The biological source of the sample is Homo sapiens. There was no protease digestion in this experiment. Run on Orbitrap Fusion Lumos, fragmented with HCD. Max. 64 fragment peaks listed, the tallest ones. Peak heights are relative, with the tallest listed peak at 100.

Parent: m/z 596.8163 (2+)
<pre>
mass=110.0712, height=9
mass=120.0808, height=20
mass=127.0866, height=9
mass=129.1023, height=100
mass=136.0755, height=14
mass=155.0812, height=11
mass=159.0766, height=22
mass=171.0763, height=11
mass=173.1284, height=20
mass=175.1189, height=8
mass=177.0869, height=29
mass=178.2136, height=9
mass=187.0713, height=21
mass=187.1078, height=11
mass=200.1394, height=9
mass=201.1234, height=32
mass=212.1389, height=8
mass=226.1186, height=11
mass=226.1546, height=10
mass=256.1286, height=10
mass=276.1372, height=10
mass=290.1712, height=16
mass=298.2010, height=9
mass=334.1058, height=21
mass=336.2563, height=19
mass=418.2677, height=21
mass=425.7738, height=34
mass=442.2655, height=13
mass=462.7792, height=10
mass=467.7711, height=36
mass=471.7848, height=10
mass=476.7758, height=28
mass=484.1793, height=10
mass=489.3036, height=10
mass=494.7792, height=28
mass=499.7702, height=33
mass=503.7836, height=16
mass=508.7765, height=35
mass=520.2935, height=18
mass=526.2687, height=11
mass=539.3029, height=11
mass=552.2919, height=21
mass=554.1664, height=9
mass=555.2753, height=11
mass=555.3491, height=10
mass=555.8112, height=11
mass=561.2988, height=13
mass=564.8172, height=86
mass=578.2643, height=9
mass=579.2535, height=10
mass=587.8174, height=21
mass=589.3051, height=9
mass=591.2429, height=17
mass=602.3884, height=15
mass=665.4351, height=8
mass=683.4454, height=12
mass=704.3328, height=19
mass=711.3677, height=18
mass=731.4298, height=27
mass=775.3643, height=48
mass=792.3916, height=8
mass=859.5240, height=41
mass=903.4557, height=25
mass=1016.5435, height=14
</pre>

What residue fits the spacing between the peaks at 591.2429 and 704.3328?
Difference 113.0899, in line with leucine or isoleucine (L/I) (residue mass 113.0841).

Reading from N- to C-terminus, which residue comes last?
Alanine, written A.

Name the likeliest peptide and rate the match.
DAM(ox)KELAKLSA 0.99

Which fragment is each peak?
564.8172	prec-CH4SO++
775.3643	b7
859.5240	y8
508.7765	b9++
499.7702	b9-H2O++
201.1234	internal LS
177.0869	y2
494.7792	y9-H2O++
731.4298	y7
903.4557	b8
159.0766	a2
334.1058	b3
187.0713	b2
552.2919	b10++
418.2677	y4
173.1284	internal LS-CO
704.3328	b6
711.3677	b7-CH4SO
591.2429	b5
503.7836	y9++
290.1712	y3
602.3884	y6
1016.5435	b9
442.2655	internal KELA
539.3029	y10++
489.3036	y5
471.7848	y9-CH4SO++
276.1372	internal M(ox)K
200.1394	internal AK

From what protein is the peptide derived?
Engulfment and cell motility protein 2 (ELMO2, Q96JJ3), residues 102 to 112.

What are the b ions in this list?
b2, b3, b5, b6, b7, b8, b9 and b10.

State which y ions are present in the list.
y2, y3, y4, y5, y6, y7, y8, y9 and y10.

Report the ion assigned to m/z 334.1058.
That peak, m/z 334.1058, is b3: the first 3 residues (DAM), charge 1+.